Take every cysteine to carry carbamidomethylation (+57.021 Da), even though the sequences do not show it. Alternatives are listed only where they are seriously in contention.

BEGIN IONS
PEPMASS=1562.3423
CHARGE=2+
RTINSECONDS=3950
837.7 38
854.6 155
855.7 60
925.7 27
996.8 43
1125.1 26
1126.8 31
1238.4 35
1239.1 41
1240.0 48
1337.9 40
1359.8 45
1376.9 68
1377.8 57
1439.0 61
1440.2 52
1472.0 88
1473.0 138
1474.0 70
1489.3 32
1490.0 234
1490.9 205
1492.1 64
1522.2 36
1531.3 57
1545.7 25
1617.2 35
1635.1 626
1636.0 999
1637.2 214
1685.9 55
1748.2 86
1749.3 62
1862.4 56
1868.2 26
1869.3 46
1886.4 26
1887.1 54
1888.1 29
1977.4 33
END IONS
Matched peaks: no ion series assigned
Call: no reliable match
Observed mass: 3122.670 Da

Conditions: Sample organism: Bacillus subtilis subsp. subtilis str. 168. Recorded for this sample: strain: 168 trp+; material: cells (intracellular proteins); extract: Lys-C digest; method: LTQ Orbitrap Elite, CID. Fragmentation technique: CID. Fragments were measured at unit resolution, so match them within 0.5 m/z.